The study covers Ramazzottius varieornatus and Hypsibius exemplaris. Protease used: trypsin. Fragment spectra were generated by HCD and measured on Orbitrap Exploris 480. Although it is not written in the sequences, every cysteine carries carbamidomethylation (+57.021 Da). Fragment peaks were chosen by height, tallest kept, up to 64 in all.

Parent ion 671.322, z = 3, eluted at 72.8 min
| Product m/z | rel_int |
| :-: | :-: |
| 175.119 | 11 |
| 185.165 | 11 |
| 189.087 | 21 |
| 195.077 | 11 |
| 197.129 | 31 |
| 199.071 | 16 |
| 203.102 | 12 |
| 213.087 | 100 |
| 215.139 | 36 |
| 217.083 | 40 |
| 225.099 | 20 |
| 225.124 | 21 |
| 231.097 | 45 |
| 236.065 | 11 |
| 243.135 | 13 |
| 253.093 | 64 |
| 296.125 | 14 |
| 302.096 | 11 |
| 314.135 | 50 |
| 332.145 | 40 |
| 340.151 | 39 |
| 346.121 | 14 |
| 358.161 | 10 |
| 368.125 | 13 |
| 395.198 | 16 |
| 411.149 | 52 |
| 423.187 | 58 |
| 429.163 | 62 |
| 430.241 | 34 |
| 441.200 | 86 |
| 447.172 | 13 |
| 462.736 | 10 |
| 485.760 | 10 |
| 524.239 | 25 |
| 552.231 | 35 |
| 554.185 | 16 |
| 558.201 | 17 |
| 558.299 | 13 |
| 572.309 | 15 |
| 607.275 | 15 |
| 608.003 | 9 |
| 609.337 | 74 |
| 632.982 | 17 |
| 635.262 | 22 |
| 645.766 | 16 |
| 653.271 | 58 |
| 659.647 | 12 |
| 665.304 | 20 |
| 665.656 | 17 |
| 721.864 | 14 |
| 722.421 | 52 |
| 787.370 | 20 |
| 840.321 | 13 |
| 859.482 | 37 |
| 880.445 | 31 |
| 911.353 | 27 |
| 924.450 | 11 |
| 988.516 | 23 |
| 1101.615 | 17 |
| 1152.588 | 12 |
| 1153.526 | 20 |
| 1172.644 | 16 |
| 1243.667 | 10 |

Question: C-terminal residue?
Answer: R, arginine.

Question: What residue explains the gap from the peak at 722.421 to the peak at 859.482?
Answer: That is a gap of 137.061, so it matches histidine (H) (residue mass 137.059).

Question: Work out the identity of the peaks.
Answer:
mz,ion
175.119,y1
225.099,a2
253.093,b2
302.096,int DDA
368.125,b3
395.198,y3
430.241,y7++
447.172,b9-H2O++
485.760,y8-H2O++
554.185,b5
609.337,y5
632.982,y17+++
645.766,b12++
665.304,p-H2O+++
665.656,p-NH3+++
722.421,y6
840.321,b8
859.482,y7
880.445,y16++
911.353,b9
988.516,y8
1101.615,y9
1172.644,y10
1243.667,y11

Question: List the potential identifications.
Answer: DHDDAQSAALEHITLYGR
Match confidence: 99%